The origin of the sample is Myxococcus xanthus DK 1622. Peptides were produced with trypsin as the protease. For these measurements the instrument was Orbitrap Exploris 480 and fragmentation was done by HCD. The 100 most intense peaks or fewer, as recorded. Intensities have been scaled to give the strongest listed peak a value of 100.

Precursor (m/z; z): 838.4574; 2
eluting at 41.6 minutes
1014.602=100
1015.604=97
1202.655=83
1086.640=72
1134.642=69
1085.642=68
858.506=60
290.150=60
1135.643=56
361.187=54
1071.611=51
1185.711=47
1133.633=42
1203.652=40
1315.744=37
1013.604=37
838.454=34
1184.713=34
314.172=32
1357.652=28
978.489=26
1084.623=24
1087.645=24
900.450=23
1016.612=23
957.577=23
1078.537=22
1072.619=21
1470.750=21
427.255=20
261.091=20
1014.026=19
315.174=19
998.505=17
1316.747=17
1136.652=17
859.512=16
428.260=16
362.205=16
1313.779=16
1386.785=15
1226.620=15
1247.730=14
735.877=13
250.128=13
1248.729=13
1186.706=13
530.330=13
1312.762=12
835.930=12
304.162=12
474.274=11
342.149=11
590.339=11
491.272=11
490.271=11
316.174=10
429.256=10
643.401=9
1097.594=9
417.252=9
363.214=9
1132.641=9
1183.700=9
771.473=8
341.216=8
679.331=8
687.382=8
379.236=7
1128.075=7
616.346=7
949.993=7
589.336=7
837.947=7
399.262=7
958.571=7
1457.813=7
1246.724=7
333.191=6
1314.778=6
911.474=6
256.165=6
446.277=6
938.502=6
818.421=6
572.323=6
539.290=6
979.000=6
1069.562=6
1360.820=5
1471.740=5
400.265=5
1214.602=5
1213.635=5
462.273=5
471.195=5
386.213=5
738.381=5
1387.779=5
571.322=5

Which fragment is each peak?
m/z 304.16: y2 +ER
m/z 417.25: y3 +L
m/z 530.33: y4 +L
m/z 771.47: y6 +QL
m/z 858.51: y7 +S
m/z 957.58: y8 +V
m/z 1071.61: y9 +N
m/z 1202.66: y10 +M
m/z 1315.74: y11 +I
m/z 1386.79: y12 +A
m/z 1457.81: y13 +A
m/z 290.15: b3 +AFA
m/z 361.19: b4 +A
m/z 474.27: b5 +I
m/z 818.42: b8 +MNV
m/z 333.19: a4
m/z 446.28: a5
m/z 256.17: int. AAI
m/z 859.51: y7 13C
m/z 1072.62: y9 13C
m/z 1203.65: y10 13C
m/z 1316.75: y11 13C
m/z 1387.78: y12 13C

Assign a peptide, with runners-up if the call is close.
AFAAIMNVSQLLLER
Confidence: 90%
Probable second peptide in the scan: EMVEAGVETVIMEVSSHALAQER, 3+, precursor 839.08. Ions: b2 261.09, y5 616.35, y6 687.38, y8 911.47, y9 998.51, y11 1226.62, y12 1357.65